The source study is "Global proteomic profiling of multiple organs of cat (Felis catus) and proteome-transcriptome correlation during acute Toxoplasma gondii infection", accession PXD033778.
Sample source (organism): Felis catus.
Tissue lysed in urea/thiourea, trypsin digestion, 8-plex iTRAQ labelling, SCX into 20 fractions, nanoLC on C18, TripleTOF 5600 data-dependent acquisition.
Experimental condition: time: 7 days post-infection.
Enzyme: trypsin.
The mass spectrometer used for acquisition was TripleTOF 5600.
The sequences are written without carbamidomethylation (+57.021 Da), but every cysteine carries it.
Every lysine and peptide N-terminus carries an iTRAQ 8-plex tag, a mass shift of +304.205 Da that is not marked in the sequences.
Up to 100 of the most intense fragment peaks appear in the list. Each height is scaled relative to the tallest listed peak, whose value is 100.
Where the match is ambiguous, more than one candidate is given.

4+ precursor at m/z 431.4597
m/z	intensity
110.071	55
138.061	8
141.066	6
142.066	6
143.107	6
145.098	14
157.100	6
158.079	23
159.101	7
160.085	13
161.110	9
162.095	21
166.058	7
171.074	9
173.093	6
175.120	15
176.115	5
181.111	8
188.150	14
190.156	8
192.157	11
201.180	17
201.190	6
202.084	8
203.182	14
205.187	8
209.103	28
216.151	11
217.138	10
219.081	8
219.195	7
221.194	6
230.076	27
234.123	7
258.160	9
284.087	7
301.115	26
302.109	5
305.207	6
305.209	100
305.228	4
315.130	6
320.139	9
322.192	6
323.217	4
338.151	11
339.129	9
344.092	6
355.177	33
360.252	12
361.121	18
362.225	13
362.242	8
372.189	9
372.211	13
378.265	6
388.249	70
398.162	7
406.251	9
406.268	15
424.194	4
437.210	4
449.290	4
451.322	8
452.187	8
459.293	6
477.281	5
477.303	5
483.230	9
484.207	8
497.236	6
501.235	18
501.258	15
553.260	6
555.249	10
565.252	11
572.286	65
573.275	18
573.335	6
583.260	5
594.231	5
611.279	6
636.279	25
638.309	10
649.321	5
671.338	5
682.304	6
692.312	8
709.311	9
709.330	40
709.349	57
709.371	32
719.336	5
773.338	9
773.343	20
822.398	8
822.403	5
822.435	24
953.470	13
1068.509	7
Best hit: TANDMIHAENM(ox)R - high
Formula: C62[13C]7H115N22[15N]O24S2 | Theoretical neutral mass: 1721.8132 Da | Mass error: -2.0 ppm | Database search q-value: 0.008 | From protein: FERM domain-containing protein (MSN, A0ABI7X2K5) | Observed mass: 1721.810 Da
Fragment assignments:
110.071 → imm H
175.120 → y1
378.265 → a1
459.293 → b2-H2O
477.303 → b2
573.335 → b3-H2O
636.279 → y5
773.338 → y6